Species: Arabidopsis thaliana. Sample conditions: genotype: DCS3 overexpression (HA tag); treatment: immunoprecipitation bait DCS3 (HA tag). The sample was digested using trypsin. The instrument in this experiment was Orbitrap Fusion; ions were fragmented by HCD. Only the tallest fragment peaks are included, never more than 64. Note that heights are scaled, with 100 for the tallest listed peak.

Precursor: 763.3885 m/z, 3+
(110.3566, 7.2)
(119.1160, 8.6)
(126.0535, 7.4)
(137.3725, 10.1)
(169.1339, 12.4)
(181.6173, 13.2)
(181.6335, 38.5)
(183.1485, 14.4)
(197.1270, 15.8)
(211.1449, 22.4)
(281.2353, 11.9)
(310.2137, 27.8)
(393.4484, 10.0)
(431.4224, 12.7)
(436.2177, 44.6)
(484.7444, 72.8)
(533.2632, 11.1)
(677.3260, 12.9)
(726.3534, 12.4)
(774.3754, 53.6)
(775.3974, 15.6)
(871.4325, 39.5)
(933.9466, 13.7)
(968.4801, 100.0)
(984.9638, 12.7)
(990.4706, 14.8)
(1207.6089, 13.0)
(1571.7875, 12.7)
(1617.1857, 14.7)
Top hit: LPVLDGSFFTKDPPPGSPSSSR
Est. probability: 0.90
Calculated mass: 2287.1485 Da
Bond coverage: 8 of 21
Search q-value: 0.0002
Neutral mass: 2287.144 Da
Peak assignments:
ion	m/z
y4	436.22
y5	533.26
y7	677.33
y8	774.38
y9	871.43
y10	968.48
y10²⁺	484.74
b2	211.14
b3	310.21
a2	183.15